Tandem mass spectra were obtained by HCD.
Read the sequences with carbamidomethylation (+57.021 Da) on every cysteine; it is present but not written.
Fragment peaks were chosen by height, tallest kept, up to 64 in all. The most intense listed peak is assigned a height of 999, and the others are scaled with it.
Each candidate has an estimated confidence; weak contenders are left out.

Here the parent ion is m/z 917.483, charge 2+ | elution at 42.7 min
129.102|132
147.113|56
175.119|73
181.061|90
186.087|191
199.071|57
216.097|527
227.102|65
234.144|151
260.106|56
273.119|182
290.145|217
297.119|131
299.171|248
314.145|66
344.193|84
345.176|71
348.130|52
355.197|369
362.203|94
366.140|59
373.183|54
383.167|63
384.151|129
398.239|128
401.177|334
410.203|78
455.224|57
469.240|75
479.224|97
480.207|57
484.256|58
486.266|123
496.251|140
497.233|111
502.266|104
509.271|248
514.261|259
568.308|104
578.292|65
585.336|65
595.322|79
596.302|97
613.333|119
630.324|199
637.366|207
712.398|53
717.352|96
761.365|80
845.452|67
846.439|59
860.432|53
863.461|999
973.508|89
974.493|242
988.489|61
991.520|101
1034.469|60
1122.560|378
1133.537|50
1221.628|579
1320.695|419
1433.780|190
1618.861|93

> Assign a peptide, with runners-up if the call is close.
SQGQLVVMQPEKFQSK
How sure: very strong

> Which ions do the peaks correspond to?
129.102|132 y1-H2O
147.113|56 y1
175.119|73 unassigned
181.061|90 unassigned
186.087|191 internal-QG
199.071|57 b2-NH3
216.097|527 b2
227.102|65 internal-PE
234.144|151 y2
260.106|56 internal-MQ
273.119|182 b3
290.145|217 unassigned
297.119|131 unassigned
299.171|248 internal-GQL
314.145|66 internal-QGQ
344.193|84 y3-H2O
345.176|71 y3-NH3
348.130|52 unassigned
355.197|369 internal-PEK
362.203|94 y3
366.140|59 unassigned
373.183|54 a4
383.167|63 b4-H2O
384.151|129 b4-NH3
398.239|128 internal-GQLV
401.177|334 b4
410.203|78 unassigned
455.224|57 unassigned
469.240|75 unassigned
479.224|97 unassigned
480.207|57 unassigned
484.256|58 unassigned
486.266|123 a5
496.251|140 b5-H2O
497.233|111 b5-NH3
502.266|104 internal-PEKF
509.271|248 y4
514.261|259 b5
568.308|104 unassigned
578.292|65 unassigned
585.336|65 a6
595.322|79 b6-H2O
596.302|97 b6-NH3
613.333|119 b6
630.324|199 internal-PEKFQ
637.366|207 y5
712.398|53 b7
717.352|96 internal-PEKFQS
761.365|80 unassigned
845.452|67 y7-H2O
846.439|59 y7-NH3
860.432|53 unassigned
863.461|999 y7
973.508|89 y8-H2O
974.493|242 y8-NH3
988.489|61 unassigned
991.520|101 y8
1034.469|60 unassigned
1122.560|378 y9
1133.537|50 unassigned
1221.628|579 y10
1320.695|419 y11
1433.780|190 y12
1618.861|93 y14

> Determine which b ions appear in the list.
b2, b3, b4, b5, b6 and b7.